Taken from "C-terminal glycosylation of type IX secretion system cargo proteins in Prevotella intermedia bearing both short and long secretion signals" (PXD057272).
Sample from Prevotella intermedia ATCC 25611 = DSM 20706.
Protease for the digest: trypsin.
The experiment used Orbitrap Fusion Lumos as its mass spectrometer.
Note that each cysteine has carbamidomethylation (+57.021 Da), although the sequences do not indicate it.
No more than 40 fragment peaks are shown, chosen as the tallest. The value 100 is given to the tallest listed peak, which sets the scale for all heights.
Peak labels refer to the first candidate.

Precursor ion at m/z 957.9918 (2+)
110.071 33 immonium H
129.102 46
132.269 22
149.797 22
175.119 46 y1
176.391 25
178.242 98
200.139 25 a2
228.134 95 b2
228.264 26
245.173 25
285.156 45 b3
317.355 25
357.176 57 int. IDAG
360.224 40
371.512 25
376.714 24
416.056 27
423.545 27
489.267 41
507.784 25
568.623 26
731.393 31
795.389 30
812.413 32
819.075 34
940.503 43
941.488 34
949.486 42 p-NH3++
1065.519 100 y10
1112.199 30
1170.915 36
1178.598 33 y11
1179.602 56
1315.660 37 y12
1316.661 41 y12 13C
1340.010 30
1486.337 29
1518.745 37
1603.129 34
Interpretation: NIGIMAHIDAGKTTTSER [fairly high]
Modifications: none
Formula: C79H135N25O28S
Theoretical neutral mass: 1913.9629 Da
Matched intensity: 36%
Bonds covered: 6 of 17
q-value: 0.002
Source protein: Elongation factor G (fusA, A0A0S3UJJ2)
Position in protein: 11-28
Protein's organism: Prevotella intermedia
Measured neutral mass: 1913.969 Da
Residues whose order the peaks leave open: N1-I2, I4-A6, D9-E17